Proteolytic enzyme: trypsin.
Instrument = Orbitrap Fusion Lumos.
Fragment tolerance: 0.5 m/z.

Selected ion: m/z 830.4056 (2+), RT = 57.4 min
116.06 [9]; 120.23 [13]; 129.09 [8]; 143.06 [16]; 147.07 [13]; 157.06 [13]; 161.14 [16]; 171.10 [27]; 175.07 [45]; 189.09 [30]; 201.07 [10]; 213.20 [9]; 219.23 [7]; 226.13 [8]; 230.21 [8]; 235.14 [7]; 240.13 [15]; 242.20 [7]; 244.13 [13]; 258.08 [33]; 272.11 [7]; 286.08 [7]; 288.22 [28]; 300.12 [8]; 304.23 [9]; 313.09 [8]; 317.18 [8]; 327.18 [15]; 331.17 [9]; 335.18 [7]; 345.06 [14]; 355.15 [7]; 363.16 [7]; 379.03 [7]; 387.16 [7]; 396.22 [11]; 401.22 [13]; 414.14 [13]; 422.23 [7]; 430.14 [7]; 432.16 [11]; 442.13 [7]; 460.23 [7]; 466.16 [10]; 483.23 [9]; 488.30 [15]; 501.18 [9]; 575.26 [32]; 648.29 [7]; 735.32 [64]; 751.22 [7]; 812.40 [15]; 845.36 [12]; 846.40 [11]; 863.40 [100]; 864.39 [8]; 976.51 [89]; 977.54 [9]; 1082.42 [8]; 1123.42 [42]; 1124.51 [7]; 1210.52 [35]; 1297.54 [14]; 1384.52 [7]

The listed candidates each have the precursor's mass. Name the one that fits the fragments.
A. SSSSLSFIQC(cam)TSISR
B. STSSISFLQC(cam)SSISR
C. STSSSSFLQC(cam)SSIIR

Answer: C (STSSSSFLQC(cam)SSIIR). Match counts for b and y ions: 2 for A, 5 for B and 15 for C.

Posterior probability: 99%
Interpreted peaks: imm. F at 120.23 | y1-H2O at 157.06 | a2 at 161.14 | b2-H2O at 171.10 | y1 at 175.07 | b2 at 189.09 | b3-H2O at 258.08 | y2 at 288.22 | a4 at 335.18 | b4-H2O at 345.06 | b4 at 363.16 | y3 at 401.22 | a5 at 422.23 | b5-H2O at 432.16 | y4 at 488.30 | y5 at 575.26 | y6 at 735.32 | y7-H2O at 845.36 | y7 at 863.40 | y7 isotope at 864.39 | y8 at 976.51 | y8 isotope at 977.54 | y9 at 1123.42 | y9 isotope at 1124.51 | y10 at 1210.52 | y11 at 1297.54 | y12 at 1384.52